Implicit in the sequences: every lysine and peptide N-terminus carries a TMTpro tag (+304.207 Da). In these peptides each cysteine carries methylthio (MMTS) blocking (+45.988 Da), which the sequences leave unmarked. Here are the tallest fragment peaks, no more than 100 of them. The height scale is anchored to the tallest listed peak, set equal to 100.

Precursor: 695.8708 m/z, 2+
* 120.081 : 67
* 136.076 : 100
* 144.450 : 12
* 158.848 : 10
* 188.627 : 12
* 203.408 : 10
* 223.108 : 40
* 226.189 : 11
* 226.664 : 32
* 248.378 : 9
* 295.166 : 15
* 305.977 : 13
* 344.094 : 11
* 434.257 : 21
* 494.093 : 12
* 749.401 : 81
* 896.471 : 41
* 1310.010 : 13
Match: ELSDFISYL (prob. 98%)
Elemental formula: C59[13C]7H100N10[15N]2O20 | Theoretical neutral mass: 1389.7352 Da | Error: -5.9 ppm | Backbone bonds with an ion: 4 of 8 | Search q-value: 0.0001 | Protein: Protein disulfide-isomerase A3 (PDIA3, P30101) | Protein positions: 472-480 | Termini: one end was not made by the enzyme
Interpreted peaks: 295.166: y2; 434.257: b1; 749.401: b4; 896.471: b5; 120.081: immonium F; 136.076: immonium Y

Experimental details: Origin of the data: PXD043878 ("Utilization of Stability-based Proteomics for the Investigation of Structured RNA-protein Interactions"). Organism of origin: Homo sapiens. The sample: strain: LNCaP; material: nuclear lysate. Proteins were proteolysed with trypsin. Measured on Orbitrap Exploris 480 (HCD).